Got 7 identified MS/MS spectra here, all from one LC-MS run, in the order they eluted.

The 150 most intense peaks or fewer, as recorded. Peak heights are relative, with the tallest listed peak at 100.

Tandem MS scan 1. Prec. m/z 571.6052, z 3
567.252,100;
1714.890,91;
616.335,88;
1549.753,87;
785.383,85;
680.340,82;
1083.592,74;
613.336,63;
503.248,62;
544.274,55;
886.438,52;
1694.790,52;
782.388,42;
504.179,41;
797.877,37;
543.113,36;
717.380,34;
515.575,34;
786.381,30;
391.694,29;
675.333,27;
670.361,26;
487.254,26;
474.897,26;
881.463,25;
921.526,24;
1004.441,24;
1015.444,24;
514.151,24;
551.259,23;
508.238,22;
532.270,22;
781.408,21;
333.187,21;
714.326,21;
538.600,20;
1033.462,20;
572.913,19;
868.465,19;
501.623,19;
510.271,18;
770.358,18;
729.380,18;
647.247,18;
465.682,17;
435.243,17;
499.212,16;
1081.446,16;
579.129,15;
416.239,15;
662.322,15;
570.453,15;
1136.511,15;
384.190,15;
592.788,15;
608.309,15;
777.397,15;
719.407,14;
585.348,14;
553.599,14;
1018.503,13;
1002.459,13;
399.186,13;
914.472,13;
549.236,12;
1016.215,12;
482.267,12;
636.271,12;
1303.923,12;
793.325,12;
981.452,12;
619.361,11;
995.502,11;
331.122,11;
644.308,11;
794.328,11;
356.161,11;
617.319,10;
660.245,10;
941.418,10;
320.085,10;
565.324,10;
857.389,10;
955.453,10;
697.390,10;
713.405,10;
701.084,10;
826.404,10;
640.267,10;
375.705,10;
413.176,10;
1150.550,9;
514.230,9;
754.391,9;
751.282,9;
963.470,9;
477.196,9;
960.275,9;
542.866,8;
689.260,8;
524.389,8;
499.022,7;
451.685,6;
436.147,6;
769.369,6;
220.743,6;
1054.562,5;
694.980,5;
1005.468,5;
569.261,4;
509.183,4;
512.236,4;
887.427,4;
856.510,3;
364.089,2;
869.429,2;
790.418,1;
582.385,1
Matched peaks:
333.187	y3 +TGR
567.252	y5 +SM[Oxidation]
680.340	y6 +L
613.336	b7
670.361	b8 +G
785.383	b9 +D
1033.462	b11 +M[Oxidation]T
549.236	y5-H2O
616.335	y6-CH4SO
662.322	y6-H2O
717.380	y7-CH4SO
384.190	b9-H2O++
1015.444	b11-H2O
508.238	b11-H2O++
1005.468	a11
331.122	internal SAGD
477.196	internal DM[Oxidation]TL
786.381	b9 iso1
Candidate: RAGLGSAGDM[Oxidation]TLSM[Oxidation]TGR - 90%
Modified residues: oxidation on M10 and oxidation on M14
Monoisotopic mass: 1711.7982 Da

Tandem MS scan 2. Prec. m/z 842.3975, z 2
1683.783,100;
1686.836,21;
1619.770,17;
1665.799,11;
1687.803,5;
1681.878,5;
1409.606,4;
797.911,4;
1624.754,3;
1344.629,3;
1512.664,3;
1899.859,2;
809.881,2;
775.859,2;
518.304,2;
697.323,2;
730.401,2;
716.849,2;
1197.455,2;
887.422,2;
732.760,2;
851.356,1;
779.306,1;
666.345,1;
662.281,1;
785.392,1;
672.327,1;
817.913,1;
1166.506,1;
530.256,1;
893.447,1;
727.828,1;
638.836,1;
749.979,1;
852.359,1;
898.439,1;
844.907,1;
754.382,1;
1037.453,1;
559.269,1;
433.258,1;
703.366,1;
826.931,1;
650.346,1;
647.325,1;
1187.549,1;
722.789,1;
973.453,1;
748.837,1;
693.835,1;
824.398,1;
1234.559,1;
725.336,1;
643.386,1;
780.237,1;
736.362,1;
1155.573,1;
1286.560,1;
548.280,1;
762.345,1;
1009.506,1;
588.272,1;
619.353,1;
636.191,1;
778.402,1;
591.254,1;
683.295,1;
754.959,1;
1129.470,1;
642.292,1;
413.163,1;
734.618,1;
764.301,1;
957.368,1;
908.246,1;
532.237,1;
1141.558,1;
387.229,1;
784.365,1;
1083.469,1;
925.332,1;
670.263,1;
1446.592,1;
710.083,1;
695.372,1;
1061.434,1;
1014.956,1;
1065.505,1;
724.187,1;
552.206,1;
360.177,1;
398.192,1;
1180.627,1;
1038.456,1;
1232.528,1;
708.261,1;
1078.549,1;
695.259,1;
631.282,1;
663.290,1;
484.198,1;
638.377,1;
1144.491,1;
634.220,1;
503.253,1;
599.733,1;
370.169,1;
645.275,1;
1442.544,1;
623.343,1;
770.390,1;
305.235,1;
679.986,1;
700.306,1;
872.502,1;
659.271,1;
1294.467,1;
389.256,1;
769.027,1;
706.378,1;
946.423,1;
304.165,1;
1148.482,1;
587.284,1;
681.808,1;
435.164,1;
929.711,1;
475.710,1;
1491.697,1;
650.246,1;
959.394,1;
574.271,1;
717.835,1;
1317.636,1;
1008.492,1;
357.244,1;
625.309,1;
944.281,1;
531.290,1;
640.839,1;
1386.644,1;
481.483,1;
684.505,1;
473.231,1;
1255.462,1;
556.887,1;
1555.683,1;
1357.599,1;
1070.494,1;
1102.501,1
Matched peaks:
304.165	y2 +ER
530.256	y4 +PE
851.356	y7 +SM[Oxidation]S
475.710	y8++ +V
1037.453	y9 +S
1166.506	y10 +E
1555.683	y13 +FLE
389.256	b3 +KFL
518.304	b4 +E
973.453	y9-CH4SO
1102.501	y10-CH4SO
1148.482	y10-H2O
1344.629	y12-CH4SO
1491.697	y13-CH4SO
1234.559	b11-NH3
681.808	b12-H2O++
1683.783	prec
852.359	y7 iso1
1038.456	y9 iso1
Candidate: KFLEESVSM[Oxidation]SPEER - 90%
Modified residues: oxidation on M9
Monoisotopic mass: 1682.7822 Da

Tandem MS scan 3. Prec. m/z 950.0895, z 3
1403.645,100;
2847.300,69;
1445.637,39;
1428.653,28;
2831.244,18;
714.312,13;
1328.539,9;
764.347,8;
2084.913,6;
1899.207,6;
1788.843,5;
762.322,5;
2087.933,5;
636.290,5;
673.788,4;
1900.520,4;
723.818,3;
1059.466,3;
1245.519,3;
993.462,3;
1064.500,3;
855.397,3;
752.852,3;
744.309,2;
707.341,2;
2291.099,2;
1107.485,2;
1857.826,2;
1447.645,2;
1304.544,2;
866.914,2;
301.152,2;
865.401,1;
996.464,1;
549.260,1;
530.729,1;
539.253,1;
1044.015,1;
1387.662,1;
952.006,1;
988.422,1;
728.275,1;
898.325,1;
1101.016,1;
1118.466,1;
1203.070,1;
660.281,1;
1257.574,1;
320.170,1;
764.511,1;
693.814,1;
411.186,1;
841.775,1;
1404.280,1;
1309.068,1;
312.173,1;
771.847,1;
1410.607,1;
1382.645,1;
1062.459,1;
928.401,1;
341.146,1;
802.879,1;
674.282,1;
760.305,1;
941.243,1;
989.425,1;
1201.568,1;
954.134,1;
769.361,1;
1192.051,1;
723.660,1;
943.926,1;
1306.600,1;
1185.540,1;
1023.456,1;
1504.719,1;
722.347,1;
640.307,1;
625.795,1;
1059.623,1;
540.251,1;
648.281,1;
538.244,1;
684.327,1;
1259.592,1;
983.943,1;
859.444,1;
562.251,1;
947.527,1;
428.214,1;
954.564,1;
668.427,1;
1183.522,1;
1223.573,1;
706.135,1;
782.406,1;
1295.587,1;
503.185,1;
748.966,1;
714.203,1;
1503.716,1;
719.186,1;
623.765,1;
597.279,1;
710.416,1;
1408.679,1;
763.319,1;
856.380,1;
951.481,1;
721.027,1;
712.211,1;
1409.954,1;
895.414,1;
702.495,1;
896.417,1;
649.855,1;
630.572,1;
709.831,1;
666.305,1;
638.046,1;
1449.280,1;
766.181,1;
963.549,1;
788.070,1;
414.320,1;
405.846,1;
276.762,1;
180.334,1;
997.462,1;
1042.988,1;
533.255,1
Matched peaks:
549.260	y5
636.290	y6 +S
707.341	y7 +A
764.347	y8 +G
865.401	y9 +T
993.462	y10 +Q
1064.500	y11 +A
1306.600	y14 +GGQ
1403.645	y15 +P
866.914	y18++ +ETV
895.414	y19++ +G
1101.016	y23++
648.281	b5
762.322	b6 +N
988.422	b8 +PE
1059.466	b9 +A
1245.519	b11 +GE
1445.637	b13 +TV
2084.913	b20
693.814	y15-NH3++
1185.540	y25-NH3++
744.309	b6-H2O
1328.539	b12-H2O
301.152	internal VSN
341.146	internal NPE
763.319	b6 iso1
989.425	b8 iso1
Candidate: WM[Oxidation]QVSNPEAGETVPGGQAQTGASTESGR - 99%
Modified residues: oxidation on M2
Monoisotopic mass: 2847.2730 Da

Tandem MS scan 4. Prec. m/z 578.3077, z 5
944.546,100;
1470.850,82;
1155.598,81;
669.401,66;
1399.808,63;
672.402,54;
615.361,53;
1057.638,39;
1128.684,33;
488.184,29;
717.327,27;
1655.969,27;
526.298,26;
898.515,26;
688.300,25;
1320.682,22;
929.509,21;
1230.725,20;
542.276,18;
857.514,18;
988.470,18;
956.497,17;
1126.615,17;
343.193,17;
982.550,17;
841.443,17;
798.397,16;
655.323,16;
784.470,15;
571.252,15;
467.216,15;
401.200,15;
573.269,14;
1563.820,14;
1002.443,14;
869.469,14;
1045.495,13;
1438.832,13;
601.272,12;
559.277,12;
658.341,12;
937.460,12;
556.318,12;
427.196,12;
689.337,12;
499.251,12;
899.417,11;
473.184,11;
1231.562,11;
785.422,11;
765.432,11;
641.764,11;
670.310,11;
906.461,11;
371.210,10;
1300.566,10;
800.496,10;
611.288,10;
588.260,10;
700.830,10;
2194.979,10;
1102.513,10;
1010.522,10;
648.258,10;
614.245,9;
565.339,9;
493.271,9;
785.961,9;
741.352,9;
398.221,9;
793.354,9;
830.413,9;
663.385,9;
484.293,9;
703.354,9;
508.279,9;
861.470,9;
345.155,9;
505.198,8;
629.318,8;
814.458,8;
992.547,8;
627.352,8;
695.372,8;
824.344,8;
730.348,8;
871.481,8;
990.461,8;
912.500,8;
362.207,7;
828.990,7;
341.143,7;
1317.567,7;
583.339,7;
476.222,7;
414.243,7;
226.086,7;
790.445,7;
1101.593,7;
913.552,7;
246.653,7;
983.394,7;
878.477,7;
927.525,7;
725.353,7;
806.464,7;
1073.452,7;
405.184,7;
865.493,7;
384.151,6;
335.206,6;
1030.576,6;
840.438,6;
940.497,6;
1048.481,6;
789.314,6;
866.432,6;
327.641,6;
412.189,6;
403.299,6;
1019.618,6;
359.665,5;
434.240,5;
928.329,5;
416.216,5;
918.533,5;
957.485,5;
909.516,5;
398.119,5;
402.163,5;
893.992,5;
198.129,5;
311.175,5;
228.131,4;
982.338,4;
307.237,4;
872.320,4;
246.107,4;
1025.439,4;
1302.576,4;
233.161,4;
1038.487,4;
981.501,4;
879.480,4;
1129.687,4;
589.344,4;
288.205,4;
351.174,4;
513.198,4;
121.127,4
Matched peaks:
403.299	y3 +KKK
672.402	y6 +PGD
800.496	y7 +K
857.514	y8 +G
944.546	y9 +S
1057.638	y10 +I
1128.684	y11 +A
615.361	y12++ +T
1399.808	y14 +GI
1470.850	y15 +A
828.990	y17++ +SV
929.509	y28+++
228.131	b4++
717.327	b6 +DM[Oxidation]
830.413	b7 +I
988.470	b9 +SA
1045.495	b10 +G
1102.513	b11 +G
1231.562	b12 +E
927.525	y9-NH3
556.318	y11-NH3++
663.385	y13-NH3++
1320.682	y27-H2O++
899.417	b8-H2O
981.501	b10-CH4SO
1300.566	b13-H2O
700.830	b14-NH3++
341.143	internal PQD
526.298	internal PGDKK
688.300	internal PQDM[Oxidation]IS
1129.687	y11 iso1
Candidate: TKPQDM[Oxidation]ISAGGESVAGITAISGKPGDKKK - 99%
Modified residues: oxidation on M6
Monoisotopic mass: 2886.5121 Da

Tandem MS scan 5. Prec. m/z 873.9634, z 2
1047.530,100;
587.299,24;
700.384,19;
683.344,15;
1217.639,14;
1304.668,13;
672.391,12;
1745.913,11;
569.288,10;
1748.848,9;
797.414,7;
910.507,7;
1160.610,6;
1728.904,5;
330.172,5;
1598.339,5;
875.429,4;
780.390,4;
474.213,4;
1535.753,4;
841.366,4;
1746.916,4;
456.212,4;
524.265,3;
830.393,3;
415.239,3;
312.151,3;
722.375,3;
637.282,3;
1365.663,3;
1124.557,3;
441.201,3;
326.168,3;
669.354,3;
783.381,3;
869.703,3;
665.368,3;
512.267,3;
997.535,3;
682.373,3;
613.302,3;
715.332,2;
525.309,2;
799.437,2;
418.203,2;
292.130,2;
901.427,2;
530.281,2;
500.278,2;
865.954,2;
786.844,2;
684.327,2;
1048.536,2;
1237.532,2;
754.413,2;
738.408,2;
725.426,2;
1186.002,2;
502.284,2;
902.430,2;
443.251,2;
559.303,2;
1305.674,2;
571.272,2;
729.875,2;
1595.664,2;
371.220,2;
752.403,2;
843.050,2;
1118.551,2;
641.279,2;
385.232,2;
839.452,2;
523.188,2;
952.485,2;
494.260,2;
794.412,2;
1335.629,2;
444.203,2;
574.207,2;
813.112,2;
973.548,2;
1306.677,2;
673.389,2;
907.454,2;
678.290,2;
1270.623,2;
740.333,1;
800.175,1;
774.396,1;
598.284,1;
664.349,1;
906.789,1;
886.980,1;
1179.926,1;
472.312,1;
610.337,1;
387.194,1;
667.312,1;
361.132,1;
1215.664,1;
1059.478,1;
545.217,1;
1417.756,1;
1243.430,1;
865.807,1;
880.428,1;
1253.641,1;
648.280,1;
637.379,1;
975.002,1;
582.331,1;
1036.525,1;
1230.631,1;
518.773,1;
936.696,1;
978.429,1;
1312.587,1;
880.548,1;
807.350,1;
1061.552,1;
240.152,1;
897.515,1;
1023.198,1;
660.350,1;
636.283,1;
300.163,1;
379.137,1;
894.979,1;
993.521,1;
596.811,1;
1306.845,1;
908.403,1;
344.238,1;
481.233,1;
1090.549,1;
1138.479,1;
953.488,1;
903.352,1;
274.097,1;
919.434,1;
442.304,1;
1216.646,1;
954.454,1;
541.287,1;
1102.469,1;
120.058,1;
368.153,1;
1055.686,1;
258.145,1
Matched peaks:
494.260	y4
722.375	y6 +DI
1047.530	y9 +PLD
524.265	y9++
1160.610	y10 +I
1217.639	y11 +G
1304.668	y12 +S
1417.756	y13 +I
330.172	b3 +LSE
443.251	b4 +I
530.281	b5 +S
587.299	b6 +G
700.384	b7 +I
910.507	b9 +PL
1253.641	b12 +DDI
312.151	b3-H2O
512.267	b5-H2O
569.288	b6-H2O
682.373	b7-H2O
502.284	a5
559.303	a6
672.391	a7
1746.916	prec
258.145	internal ISG
326.168	internal PLD
673.389	a7 iso1
1048.536	y9 iso1
1305.674	y12 iso1
1306.677	y12 iso2
Candidate: LSEISGIPLDDIEFAK - 99%
Modified residues: none
Monoisotopic mass: 1745.9087 Da

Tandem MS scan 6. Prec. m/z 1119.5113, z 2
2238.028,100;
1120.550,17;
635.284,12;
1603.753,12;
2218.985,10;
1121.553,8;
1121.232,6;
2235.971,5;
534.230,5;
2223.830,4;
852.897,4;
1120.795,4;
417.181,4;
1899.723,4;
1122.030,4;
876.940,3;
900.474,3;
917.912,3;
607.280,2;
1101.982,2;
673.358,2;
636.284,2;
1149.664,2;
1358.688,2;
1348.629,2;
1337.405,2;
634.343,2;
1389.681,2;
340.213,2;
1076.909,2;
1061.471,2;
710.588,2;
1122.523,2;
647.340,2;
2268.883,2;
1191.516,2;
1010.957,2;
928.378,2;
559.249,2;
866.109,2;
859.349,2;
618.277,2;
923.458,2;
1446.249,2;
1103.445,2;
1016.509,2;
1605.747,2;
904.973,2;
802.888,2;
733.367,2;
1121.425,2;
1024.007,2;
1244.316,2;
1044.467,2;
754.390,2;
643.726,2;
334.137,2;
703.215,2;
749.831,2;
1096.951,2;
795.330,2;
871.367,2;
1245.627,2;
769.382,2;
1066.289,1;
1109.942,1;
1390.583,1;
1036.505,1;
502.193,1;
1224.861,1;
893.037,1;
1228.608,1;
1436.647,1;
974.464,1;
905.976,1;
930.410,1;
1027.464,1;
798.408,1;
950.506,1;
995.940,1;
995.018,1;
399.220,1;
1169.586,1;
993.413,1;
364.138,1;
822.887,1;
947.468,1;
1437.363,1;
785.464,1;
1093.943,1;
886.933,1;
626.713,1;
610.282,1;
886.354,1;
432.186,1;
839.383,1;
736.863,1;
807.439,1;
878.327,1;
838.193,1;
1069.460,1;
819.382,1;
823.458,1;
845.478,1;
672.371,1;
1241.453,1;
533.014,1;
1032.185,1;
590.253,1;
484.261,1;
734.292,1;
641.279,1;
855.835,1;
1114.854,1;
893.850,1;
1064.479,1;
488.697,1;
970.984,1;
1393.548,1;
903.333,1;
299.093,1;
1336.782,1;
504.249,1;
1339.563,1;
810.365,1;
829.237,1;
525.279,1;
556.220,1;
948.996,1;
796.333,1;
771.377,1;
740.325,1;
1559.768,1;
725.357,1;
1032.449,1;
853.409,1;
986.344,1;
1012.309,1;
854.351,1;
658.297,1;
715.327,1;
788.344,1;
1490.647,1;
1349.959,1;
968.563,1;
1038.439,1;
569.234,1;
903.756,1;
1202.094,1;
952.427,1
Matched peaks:
672.371	y6
785.464	y7 +I
900.474	y8 +D
1348.629	y11 +M[Oxidation]WD
1603.753	y14 +PAS
852.897	y15++ +T
534.230	b4
635.284	b5 +T
607.280	a5
2238.028	prec
636.284	b5 iso1
Candidate: AFWETPASM[Oxidation]WDDINNVGLR - 90%
Modified residues: oxidation on M9
Monoisotopic mass: 2237.0212 Da

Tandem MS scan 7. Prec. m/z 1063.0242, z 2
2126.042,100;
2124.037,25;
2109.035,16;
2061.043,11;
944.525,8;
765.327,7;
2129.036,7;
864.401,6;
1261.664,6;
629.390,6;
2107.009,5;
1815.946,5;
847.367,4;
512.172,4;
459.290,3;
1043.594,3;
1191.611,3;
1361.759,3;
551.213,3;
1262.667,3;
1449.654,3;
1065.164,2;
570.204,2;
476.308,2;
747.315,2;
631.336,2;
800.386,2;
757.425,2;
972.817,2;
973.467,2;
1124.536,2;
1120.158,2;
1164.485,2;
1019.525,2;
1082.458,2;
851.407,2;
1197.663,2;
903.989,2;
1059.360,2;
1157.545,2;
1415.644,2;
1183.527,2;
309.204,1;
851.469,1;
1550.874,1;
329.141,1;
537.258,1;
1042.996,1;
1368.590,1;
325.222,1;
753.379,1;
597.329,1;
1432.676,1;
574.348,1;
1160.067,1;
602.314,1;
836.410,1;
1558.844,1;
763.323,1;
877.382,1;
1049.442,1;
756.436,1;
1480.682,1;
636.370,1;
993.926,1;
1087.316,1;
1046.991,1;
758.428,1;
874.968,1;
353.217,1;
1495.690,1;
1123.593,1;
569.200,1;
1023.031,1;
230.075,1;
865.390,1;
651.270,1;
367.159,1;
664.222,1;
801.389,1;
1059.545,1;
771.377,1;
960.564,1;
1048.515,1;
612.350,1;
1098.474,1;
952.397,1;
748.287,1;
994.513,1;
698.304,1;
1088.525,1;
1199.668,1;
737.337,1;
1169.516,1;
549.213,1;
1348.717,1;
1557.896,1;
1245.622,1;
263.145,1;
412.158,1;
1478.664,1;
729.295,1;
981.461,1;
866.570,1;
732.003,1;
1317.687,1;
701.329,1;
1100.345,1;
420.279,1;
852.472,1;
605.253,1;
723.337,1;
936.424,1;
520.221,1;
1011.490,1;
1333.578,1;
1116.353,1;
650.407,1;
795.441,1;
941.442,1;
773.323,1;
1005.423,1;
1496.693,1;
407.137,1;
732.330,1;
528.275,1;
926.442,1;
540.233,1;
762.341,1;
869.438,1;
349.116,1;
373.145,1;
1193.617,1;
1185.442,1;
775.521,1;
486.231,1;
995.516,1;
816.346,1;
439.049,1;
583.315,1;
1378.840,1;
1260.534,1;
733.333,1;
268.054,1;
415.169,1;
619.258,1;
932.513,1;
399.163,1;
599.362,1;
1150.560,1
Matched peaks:
459.290	y4
629.390	y6 +GL
944.525	y8 +WE
1043.594	y9 +V
1261.664	y11 +AM[Oxidation]
631.336	y11++
512.172	b4
569.200	b5 +G
765.327	b7 +PV
864.401	b8 +V
1082.458	b10 +AM[Oxidation]
1197.663	y11-CH4SO
407.137	b3-H2O
701.329	b7-CH4SO
747.315	b7-H2O
748.287	b7-NH3
847.367	b8-NH3
1164.485	b11-NH3
1478.664	b13-H2O
1262.667	y11 iso1
Candidate: YM[Oxidation]NSGPVVAM[Oxidation]VWEGLNVVK - 90%
Modified residues: oxidation on M2 and oxidation on M10
Monoisotopic mass: 2124.0384 Da

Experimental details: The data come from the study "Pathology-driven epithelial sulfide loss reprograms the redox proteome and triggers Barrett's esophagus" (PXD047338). The sample was obtained from Homo sapiens. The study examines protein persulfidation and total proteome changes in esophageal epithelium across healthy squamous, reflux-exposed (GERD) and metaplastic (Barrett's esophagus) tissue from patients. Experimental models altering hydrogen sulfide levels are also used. Protein cleavage by trypsin. Instrument | timsTOF Pro 2.